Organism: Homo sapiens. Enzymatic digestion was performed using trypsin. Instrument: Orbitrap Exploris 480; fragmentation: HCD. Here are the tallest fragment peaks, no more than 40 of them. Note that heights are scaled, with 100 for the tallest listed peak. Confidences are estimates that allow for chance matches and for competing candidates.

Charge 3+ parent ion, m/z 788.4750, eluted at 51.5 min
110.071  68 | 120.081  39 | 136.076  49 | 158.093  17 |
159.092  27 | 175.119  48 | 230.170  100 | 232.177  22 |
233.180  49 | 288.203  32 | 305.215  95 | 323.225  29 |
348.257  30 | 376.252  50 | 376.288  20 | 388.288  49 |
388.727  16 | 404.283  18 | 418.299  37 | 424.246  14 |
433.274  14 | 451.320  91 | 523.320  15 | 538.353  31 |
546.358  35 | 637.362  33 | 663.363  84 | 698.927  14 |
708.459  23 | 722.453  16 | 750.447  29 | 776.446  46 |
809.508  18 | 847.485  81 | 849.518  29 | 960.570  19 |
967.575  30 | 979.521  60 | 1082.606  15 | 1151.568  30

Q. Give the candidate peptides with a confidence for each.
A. [TMTpro]-AFNLVK[TMTpro]DSATGLSK[TMTpro], 0.99

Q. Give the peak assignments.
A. y1 (451.320), y2 (538.353), y4 (708.459), y5 (809.508), y7 (967.575), y8 (1082.606), b1 (376.252), b2 (523.320), b3 (637.362), b4 (750.447), b5 (849.518), b7++ (698.927), a1 (348.257), a4 (722.453), imm. F (120.081), whole tag (305.215)

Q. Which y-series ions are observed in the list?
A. y1, y2, y4, y5, y7 and y8.

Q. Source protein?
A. Splicing factor U2AF 65 kDa subunit (U2AF2, P26368), residues 287 to 300.

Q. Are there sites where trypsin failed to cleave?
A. The missed-cleavage count is 1, with no cut after K6.

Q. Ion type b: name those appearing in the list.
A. b1, b2, b3, b4, b5 and b7.